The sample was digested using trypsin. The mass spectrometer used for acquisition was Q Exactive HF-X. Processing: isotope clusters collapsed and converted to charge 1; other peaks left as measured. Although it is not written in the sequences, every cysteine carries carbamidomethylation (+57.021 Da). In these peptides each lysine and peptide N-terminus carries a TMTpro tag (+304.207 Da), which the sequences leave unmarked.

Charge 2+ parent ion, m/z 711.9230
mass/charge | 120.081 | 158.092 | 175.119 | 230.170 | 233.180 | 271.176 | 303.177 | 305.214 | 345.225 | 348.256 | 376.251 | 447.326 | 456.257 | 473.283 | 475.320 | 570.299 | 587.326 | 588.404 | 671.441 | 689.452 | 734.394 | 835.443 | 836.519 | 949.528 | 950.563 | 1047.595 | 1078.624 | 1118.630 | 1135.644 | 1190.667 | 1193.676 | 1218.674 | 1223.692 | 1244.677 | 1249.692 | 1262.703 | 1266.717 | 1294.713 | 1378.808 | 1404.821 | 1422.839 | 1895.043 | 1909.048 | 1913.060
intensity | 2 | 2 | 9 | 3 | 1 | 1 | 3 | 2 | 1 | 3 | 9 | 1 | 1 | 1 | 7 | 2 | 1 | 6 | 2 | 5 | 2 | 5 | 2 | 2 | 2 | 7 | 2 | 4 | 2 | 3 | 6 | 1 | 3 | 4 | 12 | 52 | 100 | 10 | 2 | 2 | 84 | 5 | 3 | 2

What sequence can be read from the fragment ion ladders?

The 2+ precursor ion, m/z 711.9230, has neutral mass 1421.831 Da.

y ions in order from the C-terminus, measured from water plus a proton (19.018):
y1 175.119: +156.101 = R
y3 345.225: +170.106 = a gap, perhaps A + V, or G + L/I
y4 473.283: +128.058 = Q
y5 587.326: +114.043 = N
y6 734.394: +147.068 = F
y7 835.443: +101.049 = T
y9 1047.595: +212.152 = a gap, perhaps L/I + V
Mass difference, last y ion to MH+: 375.24 = A with the terminal +304.21

b series read N-terminus first; origin at a proton (1.007):
b1 376.251: +375.244 = A with the terminal +304.21
b2 475.320: +99.069 = V
b3 588.404: +113.084 = L/I
b4 689.452: +101.048 = T
b5 836.519: +147.067 = F
b6 950.563: +114.044 = N
b7 1078.624: +128.061 = Q
b8 1135.644: +57.020 = G
From the end of the b ladder to the whole peptide (MH+, less water): 269.18 = a gap, perhaps L/I + R

The complement of y 175.119 lies 113.08 from b 1135.644: L/I

Assigned peptide AVITFNQGIR, theoretical mass 1421.832 Da. Caveat: nothing in these steps tells L from I.

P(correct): 0.99
Annotated peaks: 120.081 is immonium F | 158.092 is y1-NH3 | 175.119 is y1 | 271.176 is y2-NH3 | 305.214 is whole tag | 345.225 is y3 | 348.256 is a1 | 376.251 is b1 | 447.326 is a2 | 456.257 is y4-NH3 | 473.283 is y4 | 475.320 is b2 | 570.299 is y5-NH3 | 587.326 is y5 | 588.404 is b3 | 671.441 is b4-H2O | 689.452 is b4 | 734.394 is y6 | 835.443 is y7 | 836.519 is b5 | 950.563 is b6 | 1047.595 is y9 | 1078.624 is b7 | 1135.644 is b8 | 1422.839 is prec